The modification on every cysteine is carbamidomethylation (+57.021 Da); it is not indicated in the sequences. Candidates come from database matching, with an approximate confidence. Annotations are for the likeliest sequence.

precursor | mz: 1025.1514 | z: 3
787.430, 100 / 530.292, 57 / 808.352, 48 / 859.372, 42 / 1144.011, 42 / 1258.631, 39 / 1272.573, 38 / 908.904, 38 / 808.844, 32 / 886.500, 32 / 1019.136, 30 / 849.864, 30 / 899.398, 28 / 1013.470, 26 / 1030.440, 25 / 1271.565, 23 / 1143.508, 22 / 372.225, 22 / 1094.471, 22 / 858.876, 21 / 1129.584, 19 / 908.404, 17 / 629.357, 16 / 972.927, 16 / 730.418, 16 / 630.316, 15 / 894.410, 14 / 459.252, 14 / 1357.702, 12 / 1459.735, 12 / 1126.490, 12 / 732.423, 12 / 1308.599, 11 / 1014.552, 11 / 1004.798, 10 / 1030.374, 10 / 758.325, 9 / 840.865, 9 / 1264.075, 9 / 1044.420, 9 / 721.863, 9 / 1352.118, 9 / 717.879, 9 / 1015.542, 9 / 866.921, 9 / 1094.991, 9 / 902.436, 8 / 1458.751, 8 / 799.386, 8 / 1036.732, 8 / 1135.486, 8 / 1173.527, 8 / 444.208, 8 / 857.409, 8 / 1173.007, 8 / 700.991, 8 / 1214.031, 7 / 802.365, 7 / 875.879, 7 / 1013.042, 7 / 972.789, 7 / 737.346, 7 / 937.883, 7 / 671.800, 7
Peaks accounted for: 787.43: y9; 530.29: y6; 808.35: b16²⁺; 859.37: b17²⁺ 13C; 1144.01: b22²⁺; 1258.63: y13; 1272.57: b25²⁺; 886.50: y10; 1019.14: p-H2O³⁺; 849.86: b17-H2O²⁺; 899.40: b18-H2O²⁺; 1030.44: b20²⁺; 1271.57: b12; 1143.51: b11; 372.23: y4; 1094.47: b21²⁺; 858.88: b17²⁺; 1129.58: y12; 908.40: b18²⁺; 629.36: y7; 972.93: b19²⁺; 730.42: y8; 459.25: y5; 1357.70: y14; 1126.49: b11-NH3; 1014.55: y11; 1264.08: b25-NH3²⁺; 1044.42: b10; 1458.75: y15; 1135.49: b22-NH3²⁺; 857.41: y18-H2O²⁺; 1214.03: b24-H2O²⁺; 671.80: b13²⁺
Potential peptides:
#1 GTGGNQREDEVQAGDTTVEDQVGTVASGPAK	99%
Molecular formula: C123H201N39O53
Intensity explained: 70%
Bond coverage: 16 of 30
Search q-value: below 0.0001
Protein: Leucine-rich repeat flightless-interacting protein 1 (Lrrfip1, Q3UZ39)
Taxon: Mus musculus

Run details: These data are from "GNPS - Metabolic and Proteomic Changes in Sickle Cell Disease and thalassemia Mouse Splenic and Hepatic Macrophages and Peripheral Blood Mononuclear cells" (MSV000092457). Sample origin: Mus musculus. Sample conditions: material: spleen macrophages; health: beta-thalassemia; genotype: Hbbth3/+ (heterozygous beta1/beta2 globin deletion). Peptides were generated by digestion with trypsin. Spectra were acquired on timsTOF Pro 2.